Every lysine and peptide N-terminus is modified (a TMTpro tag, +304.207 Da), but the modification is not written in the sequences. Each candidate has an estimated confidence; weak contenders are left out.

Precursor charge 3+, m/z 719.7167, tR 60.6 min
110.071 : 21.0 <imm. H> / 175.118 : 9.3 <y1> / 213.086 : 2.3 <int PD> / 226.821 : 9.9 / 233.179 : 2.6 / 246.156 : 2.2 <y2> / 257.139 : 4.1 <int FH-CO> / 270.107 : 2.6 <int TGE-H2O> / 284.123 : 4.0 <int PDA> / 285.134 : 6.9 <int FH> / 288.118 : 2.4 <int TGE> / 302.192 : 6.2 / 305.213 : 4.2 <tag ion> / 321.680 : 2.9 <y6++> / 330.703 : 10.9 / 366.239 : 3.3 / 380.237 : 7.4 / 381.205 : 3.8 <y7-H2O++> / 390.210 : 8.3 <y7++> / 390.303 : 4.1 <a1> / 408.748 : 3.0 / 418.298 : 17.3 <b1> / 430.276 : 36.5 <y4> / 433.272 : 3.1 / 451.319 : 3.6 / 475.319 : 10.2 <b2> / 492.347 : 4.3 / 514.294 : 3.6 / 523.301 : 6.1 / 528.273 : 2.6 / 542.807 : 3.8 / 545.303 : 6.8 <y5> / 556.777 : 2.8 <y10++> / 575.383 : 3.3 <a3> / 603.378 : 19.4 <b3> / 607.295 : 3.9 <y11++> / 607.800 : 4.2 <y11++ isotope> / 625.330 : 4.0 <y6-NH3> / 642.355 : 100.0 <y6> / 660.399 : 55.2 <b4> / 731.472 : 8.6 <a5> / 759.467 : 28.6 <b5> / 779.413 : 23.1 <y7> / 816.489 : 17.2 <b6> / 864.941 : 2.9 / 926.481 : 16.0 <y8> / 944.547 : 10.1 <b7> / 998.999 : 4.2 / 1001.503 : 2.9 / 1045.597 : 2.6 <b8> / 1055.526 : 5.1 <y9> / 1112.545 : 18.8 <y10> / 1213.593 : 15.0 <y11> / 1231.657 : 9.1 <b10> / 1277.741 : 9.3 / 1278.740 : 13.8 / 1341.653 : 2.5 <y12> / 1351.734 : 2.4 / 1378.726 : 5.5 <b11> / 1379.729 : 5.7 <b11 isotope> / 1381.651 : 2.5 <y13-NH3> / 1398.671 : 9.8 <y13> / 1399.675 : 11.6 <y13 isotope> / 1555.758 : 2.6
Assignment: LGQGVGQTGEFHPDALAR
Confidence: 99%
Formula: C88[13C]7H150N26[15N]2O29
Matched intensity: 83%
Bond coverage: 16 of 17
Protein's organism: Bdellovibrio bacteriovorus
Precursor neutral mass: 2156.128 Da
Residues whose order the peaks leave open: A15-L16

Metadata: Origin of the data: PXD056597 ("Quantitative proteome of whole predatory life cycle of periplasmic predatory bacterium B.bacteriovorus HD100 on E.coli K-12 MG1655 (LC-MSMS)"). Derived from Bdellovibrio bacteriovorus HD100. Sample conditions: strain: HD100 and K-12 MG1655; material: cell pellet; genotype: wild type; medium: Ca/HEPES buffer. The peptides result from digestion with trypsin. The mass spectrometer used for acquisition was Orbitrap Fusion Lumos.